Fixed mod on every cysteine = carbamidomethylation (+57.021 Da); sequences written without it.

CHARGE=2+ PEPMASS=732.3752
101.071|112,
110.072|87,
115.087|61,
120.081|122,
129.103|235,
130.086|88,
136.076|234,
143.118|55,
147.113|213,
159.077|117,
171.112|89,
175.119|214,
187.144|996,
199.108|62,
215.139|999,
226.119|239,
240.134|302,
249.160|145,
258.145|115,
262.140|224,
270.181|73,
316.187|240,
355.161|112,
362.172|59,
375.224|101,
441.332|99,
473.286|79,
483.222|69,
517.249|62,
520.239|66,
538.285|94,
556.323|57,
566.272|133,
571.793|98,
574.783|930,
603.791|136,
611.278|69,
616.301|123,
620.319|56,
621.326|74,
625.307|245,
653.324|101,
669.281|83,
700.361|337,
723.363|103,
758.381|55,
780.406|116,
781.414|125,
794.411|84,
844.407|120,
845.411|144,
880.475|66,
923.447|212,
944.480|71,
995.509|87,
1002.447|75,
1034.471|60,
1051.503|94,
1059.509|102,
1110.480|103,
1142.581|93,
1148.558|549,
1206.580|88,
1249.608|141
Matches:
1. TLTPQEQQYLDK, probability 99%
Mods: none; Matched intensity: 65%; Bonds covered: 9 of 11; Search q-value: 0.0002; Protein: Uncharacterized protein (Esi_0246_0023, D7FT84); Organism: Ectocarpus siliculosus; Measured neutral mass: 1462.736 Da; Order not shown by the fragments: T1-L2
What each peak is:
101.071|112 (Imm-Q),
110.072|87 (none),
115.087|61 (none),
120.081|122 (none),
129.103|235 (y1-18),
130.086|88 (y1-17),
136.076|234 (Imm-Y),
143.118|55 (none),
147.113|213 (y1),
159.077|117 (none),
171.112|89 (int(TP-28)),
175.119|214 (none),
187.144|996 (a2),
199.108|62 (int(TP)),
215.139|999 (b2),
226.119|239 (int(PQ)),
240.134|302 (none),
249.160|145 (none),
258.145|115 (none),
262.140|224 (y2),
270.181|73 (none),
316.187|240 (b3),
355.161|112 (int(PQE)),
362.172|59 (none),
375.224|101 (y3),
441.332|99 (none),
473.286|79 (none),
483.222|69 (int(PQEQ)),
517.249|62 (y8-18^2),
520.239|66 (none),
538.285|94 (y4),
556.323|57 (none),
566.272|133 (y9-17^2),
571.793|98 (none),
574.783|930 (y9^2),
603.791|136 (none),
611.278|69 (int(PQEQQ)),
616.301|123 (y10-18^2),
620.319|56 (none),
621.326|74 (none),
625.307|245 (y10^2),
653.324|101 (none),
669.281|83 (none),
700.361|337 (none),
723.363|103 (p-18^2),
758.381|55 (none),
780.406|116 (none),
781.414|125 (none),
794.411|84 (y6),
844.407|120 (none),
845.411|144 (none),
880.475|66 (none),
923.447|212 (y7),
944.480|71 (none),
995.509|87 (none),
1002.447|75 (none),
1034.471|60 (y8-17),
1051.503|94 (y8),
1059.509|102 (none),
1110.480|103 (none),
1142.581|93 (none),
1148.558|549 (y9),
1206.580|88 (none),
1249.608|141 (y10)
Looks chimeric with: ASVFDVSHM(+15.99)GQIR [z=2] - b2 159.077, y1 175.119, b3 258.145, y4 473.286, b5 520.239, y5 620.319, y7 844.407

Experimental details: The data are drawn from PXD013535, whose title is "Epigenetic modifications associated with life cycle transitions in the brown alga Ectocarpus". The biological source of the sample is Ectocarpus siliculosus. Digestion enzyme: trypsin. Fragmentation was carried out by HCD, with Q Exactive HF-X as the instrument.